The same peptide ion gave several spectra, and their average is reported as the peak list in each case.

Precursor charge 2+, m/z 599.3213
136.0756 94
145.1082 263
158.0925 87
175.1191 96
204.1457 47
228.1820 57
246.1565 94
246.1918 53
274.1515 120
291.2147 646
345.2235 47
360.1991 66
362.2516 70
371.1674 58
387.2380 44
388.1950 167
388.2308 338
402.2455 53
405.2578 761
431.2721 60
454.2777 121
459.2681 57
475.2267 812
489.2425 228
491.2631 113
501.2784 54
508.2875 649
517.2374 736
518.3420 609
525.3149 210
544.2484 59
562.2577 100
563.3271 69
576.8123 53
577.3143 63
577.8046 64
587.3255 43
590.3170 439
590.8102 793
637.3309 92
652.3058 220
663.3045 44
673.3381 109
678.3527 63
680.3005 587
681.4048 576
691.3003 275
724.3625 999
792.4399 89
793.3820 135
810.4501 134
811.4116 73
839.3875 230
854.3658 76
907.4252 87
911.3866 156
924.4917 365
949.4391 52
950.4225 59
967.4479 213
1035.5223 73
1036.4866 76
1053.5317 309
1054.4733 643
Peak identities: immonium Y = 136.0756; cleaved tag = 145.1082; a1 = 246.1565; b1 = 274.1515; y1 = 291.2147; a2 = 360.1991; b2-NH3 = 371.1674; b2 = 388.1950; y2-NH3 = 388.2308; y2 = 405.2578; a3 = 489.2425; b3 = 517.2374; y3 = 518.3420; p-H2O^2 = 590.3170; p-NH3^2 = 590.8102; a4 = 652.3058; b4 = 680.3005; y4 = 681.4048; y5-H2O = 792.4399; b5 = 793.3820; y5 = 810.4501; b6 = 907.4252; y6 = 924.4917
Top candidate: [iTRAQ4plex]-ENEYINK[iTRAQ4plex]
Probability: 0.99
Other contenders: none in contention
Formula: C47[13C]6H84N12[15N]2O17 | Theoretical neutral mass: 1196.6281 Da | Bonds covered: 6 of 6

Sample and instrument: The specimen is from Plasmodium falciparum. Fragmentation used: HCD.